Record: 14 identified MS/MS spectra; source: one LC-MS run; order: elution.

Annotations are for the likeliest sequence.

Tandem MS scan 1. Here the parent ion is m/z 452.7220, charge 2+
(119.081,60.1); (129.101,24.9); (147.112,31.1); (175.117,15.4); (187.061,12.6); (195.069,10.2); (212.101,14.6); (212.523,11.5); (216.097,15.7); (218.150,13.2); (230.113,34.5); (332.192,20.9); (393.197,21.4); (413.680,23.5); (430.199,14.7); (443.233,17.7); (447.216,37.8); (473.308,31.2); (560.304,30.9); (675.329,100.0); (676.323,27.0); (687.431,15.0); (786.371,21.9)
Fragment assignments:
147.112: y1+ +K
218.150: y2+ +A
332.192: y3+ +N
447.216: y4+ +D
560.304: y5+ +I
675.329: y6+ +D
230.113: b2+ +TQ
129.101: y1-H2O+
393.197: y7-H2O++
212.101: b2-H2O+
Top hit: TQDIDNAK (0.99)
Precursor error: -0.4 ppm
Precursor neutral mass: 903.429 Da

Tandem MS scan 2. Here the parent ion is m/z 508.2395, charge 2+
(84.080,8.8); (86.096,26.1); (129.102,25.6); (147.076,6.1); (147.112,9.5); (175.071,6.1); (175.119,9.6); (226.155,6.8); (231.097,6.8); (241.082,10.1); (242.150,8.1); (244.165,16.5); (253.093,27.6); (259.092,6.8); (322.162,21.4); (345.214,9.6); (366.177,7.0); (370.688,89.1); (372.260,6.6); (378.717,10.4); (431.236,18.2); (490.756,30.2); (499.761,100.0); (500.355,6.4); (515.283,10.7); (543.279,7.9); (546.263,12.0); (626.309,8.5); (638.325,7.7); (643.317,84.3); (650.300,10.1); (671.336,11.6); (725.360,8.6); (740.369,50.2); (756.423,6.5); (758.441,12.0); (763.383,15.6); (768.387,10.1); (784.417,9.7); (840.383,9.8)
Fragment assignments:
147.112: y1+ +K
345.214: y3+ +PT
650.300: y5+ +MC[+71.0371]
763.383: y6+ +I
253.093: b2+ +DH
366.177: b3+ +I
129.102: y1-H2O+
84.080: imm K-NH3
86.096: imm L/I
Top hit: DHIMC[+71.0371]PTK (0.85) or DHIMC[+71.0371]TPK (0.05)
The peaks leave doubt about the order of one residue pair.
Precursor neutral mass: 1014.464 Da

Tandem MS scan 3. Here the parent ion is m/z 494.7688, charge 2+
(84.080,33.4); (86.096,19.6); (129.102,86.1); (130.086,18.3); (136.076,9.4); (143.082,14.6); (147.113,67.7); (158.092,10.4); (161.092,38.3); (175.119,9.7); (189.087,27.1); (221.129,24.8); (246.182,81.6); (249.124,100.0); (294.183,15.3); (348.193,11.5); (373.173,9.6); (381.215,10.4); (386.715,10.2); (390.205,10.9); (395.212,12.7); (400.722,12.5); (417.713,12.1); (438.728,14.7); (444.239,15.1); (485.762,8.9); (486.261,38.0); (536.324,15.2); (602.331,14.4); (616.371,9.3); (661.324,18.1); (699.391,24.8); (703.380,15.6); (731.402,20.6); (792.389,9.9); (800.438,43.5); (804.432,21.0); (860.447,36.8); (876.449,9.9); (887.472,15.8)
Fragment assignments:
147.113: y1+ +K
390.205: y3+ +NE
616.371: y5+ +LI
731.402: y6+ +D
860.447: y7+ +E
373.173: b3+ +KED
486.261: b4+ +L
129.102: y1-H2O+
130.086: y1-NH3+
348.193: b6-H2O++
485.762: parent-H2O++
84.080: imm K-NH3
86.096: imm L/I
Top hit: KEDLINEK (0.99)
Precursor error: -0.6 ppm
Precursor neutral mass: 987.523 Da

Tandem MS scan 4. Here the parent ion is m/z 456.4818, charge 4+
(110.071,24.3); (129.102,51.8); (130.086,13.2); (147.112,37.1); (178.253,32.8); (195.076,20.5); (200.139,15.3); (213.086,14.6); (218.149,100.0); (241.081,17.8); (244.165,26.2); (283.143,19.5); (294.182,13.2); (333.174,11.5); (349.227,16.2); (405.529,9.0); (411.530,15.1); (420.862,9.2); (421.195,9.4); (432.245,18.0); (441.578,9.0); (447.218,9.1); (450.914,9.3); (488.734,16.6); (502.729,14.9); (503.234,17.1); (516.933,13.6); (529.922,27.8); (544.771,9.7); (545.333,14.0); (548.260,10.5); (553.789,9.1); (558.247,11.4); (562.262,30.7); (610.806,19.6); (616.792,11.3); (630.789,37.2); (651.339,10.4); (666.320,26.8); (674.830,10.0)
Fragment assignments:
147.112: y1+ +K
218.149: y2+ +A
333.174: y3+ +D
432.245: y4+ +V
545.333: y5+ +I
441.578: y11+++
129.102: y1-H2O+
130.086: y1-NH3+
200.139: y2-H2O+
241.081: b2-NH3+
562.262: b9-H2O++
630.789: b10-H2O++
110.071: imm H
Top hit: QEQDQIRNEHIVDAK (0.90)
Precursor error: +0.6 ppm
Precursor neutral mass: 1821.898 Da

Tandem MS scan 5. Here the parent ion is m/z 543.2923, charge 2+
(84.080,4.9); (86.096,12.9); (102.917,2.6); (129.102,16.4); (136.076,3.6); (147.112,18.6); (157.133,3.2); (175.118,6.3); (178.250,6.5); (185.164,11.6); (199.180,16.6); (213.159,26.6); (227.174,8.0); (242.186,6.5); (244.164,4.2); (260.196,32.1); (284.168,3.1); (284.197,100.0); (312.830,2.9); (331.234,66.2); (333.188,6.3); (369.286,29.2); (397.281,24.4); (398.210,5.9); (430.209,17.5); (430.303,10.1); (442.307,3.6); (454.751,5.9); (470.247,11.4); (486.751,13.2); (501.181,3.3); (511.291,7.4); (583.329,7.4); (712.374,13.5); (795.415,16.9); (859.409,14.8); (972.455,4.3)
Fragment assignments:
175.118: y1+ +R
333.188: y3+ +GT
470.247: y4+ +H
583.329: y5+ +I
712.374: y6+ +E
859.409: y7+ +M(ox)
430.209: y7++
486.751: y8++ +L
227.174: b2+ +IL
795.415: y7-CH4SO+
398.210: y7-CH4SO++
454.751: y8-CH4SO++
199.180: a2+
511.291: parent-CH4SO++
86.096: imm L/I
Top hit: ILM(ox)EIHGTR (0.99)
Precursor error: +0.1 ppm
Precursor neutral mass: 1084.570 Da

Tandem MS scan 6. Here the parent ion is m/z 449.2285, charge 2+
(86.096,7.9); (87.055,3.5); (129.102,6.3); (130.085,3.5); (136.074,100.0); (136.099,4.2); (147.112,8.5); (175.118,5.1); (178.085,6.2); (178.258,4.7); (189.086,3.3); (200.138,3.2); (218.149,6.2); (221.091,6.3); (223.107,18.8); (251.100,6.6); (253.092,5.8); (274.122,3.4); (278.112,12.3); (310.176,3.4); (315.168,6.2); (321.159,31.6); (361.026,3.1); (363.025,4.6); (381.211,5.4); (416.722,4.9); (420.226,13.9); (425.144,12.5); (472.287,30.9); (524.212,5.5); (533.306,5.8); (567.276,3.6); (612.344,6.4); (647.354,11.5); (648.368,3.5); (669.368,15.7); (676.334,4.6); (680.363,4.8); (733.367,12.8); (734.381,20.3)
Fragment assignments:
147.112: y1+ +K
321.159: y2+ +C[+71.0371]
420.226: y3+ +V
533.306: y4+ +L
647.354: y5+ +N
734.381: y6+ +S
251.100: b2+ +YS
129.102: y1-H2O+
130.085: y1-NH3+
223.107: a2+
274.122: int. VC[+71.0371]
86.096: imm L/I
87.055: imm N
136.074: imm Y
Top hit: YSNLVC[+71.0371]K (0.90)
Precursor neutral mass: 896.442 Da

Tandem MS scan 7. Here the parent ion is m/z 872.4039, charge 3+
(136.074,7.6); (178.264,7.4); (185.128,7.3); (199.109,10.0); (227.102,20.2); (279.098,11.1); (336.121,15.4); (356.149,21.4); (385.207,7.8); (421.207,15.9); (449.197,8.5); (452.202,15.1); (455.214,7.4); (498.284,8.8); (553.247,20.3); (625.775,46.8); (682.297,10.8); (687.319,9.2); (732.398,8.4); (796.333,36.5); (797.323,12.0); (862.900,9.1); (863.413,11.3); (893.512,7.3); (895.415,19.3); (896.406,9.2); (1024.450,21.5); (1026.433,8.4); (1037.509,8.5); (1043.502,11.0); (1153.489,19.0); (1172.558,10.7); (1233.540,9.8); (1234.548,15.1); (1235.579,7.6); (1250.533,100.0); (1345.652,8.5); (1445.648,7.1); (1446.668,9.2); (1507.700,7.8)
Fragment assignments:
452.202: y3+ +C[+71.0371]MK
553.247: y4+ +T
682.297: y5+ +E
796.333: y6+ +N
895.415: y7+ +V
1024.450: y8+ +E
1153.489: y9+ +E
1250.533: y10+ +P
625.775: y10++
1507.700: y13+ +GSL
279.098: b2+ +YD
336.121: b3+ +G
449.197: b4+ +I
732.398: b7+ +VLA
1037.509: b10+ +TM[+15.9949]G
421.207: a4+
185.128: int. LA
199.109: int. PE-CO
227.102: int. PE
356.149: int. PEE
385.207: int. DGIV
455.214: int. PEEV
136.074: imm Y
Top hit: YDGIVLATM[+15.9949]GAGSLPEEVNETC[+71.0371]MK (0.90)
Precursor neutral mass: 2614.190 Da

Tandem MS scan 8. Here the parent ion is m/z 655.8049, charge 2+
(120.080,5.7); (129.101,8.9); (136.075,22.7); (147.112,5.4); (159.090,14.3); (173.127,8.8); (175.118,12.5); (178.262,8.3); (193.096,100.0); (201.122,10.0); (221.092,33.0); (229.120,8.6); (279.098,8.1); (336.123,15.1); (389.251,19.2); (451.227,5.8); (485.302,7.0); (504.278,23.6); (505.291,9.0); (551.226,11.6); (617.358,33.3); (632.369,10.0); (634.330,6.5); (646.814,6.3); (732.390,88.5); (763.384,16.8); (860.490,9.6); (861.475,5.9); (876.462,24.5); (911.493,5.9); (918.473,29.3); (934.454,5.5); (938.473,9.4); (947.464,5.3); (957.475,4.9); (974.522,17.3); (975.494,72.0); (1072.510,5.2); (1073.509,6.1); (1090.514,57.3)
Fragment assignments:
175.118: y1+ +R
389.251: y3+ +TL
504.278: y4+ +D
617.358: y5+ +L
732.390: y6+ +D
918.473: y7+ +W
975.494: y8+ +G
1090.514: y9+ +D
221.092: b2+ +GY
336.123: b3+ +D
451.227: y7-NH3++
957.475: y8-H2O+
1072.510: y9-H2O+
1073.509: y9-NH3+
193.096: a2+
201.122: int. DL-CO
229.120: int. DL
279.098: int. YD
136.075: imm Y
159.090: imm W
Top hit: GYDGWDLDTLR (0.99)
Precursor error: +1.0 ppm
Precursor neutral mass: 1309.595 Da

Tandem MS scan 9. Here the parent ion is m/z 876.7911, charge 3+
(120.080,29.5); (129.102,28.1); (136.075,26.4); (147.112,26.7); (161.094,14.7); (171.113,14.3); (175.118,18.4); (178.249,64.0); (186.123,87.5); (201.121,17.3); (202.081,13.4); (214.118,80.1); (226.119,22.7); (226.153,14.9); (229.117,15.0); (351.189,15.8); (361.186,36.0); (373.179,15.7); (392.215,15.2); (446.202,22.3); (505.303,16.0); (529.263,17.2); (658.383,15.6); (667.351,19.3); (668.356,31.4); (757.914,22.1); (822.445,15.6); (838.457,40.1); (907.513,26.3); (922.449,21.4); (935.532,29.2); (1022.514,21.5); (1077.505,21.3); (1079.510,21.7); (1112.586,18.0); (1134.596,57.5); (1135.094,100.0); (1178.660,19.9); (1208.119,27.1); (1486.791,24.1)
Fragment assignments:
147.112: y1+ +K
392.215: y4+ +TGS
505.303: y5+ +I
668.356: y6+ +Y
838.457: y8+ +GI
1486.791: y13+
1134.596: y20++
1208.119: y21++ +F
214.118: b2+ +NV
361.186: b3+ +F
129.102: y1-H2O+
186.123: a2+
171.113: int. LG
201.121: int. LS
226.119: int. PQ
229.117: int. DL
120.080: imm F
136.075: imm Y
1135.094: y20++ isotope
Top hit: NVFPQLSDLQKDEYLGIYITGSK (0.90)
Precursor error: +1.2 ppm
Precursor neutral mass: 2627.351 Da

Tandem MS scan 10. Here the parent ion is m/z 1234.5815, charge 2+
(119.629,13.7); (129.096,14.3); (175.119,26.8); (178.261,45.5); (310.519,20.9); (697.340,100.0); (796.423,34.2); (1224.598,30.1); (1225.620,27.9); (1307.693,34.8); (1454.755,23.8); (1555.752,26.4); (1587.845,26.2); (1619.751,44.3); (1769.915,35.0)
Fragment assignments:
175.119: y1+ +R
697.340: y6+
796.423: y7+ +V
1224.598: y11+
1619.751: y14+ +TFM(ox)
1555.752: y14-CH4SO+
Top hit: YNDELTLTFM(ox)SNNLVGGFFNR (0.90)
Precursor error: +0.3 ppm
Precursor neutral mass: 2467.148 Da

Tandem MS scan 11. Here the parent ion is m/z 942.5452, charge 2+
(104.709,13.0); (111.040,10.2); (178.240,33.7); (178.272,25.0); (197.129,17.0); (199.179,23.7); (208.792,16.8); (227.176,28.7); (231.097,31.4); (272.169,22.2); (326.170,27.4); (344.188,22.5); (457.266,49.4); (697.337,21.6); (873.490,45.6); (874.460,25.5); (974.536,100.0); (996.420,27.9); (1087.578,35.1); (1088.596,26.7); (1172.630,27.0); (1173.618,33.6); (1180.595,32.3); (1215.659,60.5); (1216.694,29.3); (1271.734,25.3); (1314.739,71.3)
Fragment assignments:
873.490: y7+
974.536: y8+ +T
1215.659: y10+ +QI
1314.739: y11+ +V
227.176: b2+ +LL
457.266: b4+ +TE
199.179: a2+
231.097: int. TE
Top hit: LLTEIVQITGWEQLLK (0.90)
Precursor error: -0.5 ppm
Precursor neutral mass: 1883.076 Da

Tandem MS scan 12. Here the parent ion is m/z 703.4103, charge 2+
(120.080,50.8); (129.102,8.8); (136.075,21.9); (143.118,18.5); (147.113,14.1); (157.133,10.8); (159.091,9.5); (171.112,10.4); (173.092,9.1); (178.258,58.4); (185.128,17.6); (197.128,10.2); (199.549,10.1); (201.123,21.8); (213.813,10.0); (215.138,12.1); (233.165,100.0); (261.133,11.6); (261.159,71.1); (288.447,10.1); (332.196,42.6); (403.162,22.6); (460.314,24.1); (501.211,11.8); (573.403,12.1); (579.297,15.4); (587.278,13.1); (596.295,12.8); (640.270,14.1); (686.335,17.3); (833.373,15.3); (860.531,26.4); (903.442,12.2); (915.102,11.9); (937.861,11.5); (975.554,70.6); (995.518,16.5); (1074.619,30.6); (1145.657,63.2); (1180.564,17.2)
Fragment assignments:
147.113: y1+ +K
460.314: y4+ +SIL
573.403: y5+ +I
860.531: y7+ +C[+71.0371]L
975.554: y8+ +D
1074.619: y9+ +V
1145.657: y10+ +A
261.159: b2+ +FL
332.196: b3+ +A
129.102: y1-H2O+
233.165: a2+
143.118: int. AV-CO
157.133: int. LA-CO
171.112: int. AV
185.128: int. LA
201.123: int. IS
403.162: int. DC[+71.0371]L
120.080: imm F
Top hit: FLAVDC[+71.0371]LISILK (0.90)
Precursor neutral mass: 1404.806 Da

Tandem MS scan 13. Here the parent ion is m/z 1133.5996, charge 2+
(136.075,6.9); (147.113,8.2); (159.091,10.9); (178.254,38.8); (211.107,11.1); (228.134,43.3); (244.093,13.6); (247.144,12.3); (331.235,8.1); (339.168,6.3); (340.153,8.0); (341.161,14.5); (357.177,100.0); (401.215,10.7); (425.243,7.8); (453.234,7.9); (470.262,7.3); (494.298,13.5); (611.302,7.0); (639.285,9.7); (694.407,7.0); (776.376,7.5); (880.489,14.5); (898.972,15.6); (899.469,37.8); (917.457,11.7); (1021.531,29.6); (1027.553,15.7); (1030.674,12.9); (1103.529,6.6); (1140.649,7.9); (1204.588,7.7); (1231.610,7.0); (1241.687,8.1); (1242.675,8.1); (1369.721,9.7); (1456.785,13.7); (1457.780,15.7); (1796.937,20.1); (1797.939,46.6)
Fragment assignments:
147.113: y1+ +K
331.235: y3+ +AL
494.298: y4+ +Y
694.407: y6+ +TV
880.489: y7+ +W
1027.553: y8+ +F
1140.649: y9+ +L
1241.687: y10+ +T
1456.785: y12+ +SQ
1796.937: y15+ +PGW
898.972: y15++
228.134: b2+ +IN
357.177: b3+ +E
470.262: b4+ +L
211.107: b2-NH3+
339.168: b3-H2O+
340.153: b3-NH3+
453.234: b4-NH3+
244.093: int. NE
341.161: int. PGW
136.075: imm Y
159.091: imm W
1457.780: y12+ isotope
Top hit: INELPGWSQTLFWTVYALK (0.99)
Precursor error: +0.6 ppm
Precursor neutral mass: 2265.185 Da

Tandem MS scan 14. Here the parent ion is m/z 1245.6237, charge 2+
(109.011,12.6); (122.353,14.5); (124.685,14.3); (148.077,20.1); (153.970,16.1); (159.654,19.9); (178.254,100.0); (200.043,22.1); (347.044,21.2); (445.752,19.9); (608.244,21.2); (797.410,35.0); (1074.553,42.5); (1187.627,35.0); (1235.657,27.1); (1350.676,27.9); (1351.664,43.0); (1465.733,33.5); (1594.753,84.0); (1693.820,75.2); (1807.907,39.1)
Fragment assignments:
1074.553: y9+
1187.627: y10+ +I
1350.676: y11+ +Y
1465.733: y12+ +D
1594.753: y13+ +E
1693.820: y14+ +V
797.410: b8+
Top hit: AAGQLDQLVEDYINDELEIVSR (0.90)
Precursor error: +1.7 ppm
Precursor neutral mass: 2489.233 Da

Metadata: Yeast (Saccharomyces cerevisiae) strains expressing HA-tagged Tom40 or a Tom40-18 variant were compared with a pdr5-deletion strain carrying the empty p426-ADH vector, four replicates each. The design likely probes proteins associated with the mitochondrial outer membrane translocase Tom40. The sample: organism: Saccharomyces cerevisiae. Digestion of the proteins employed trypsin. Fragmentation mode: HCD.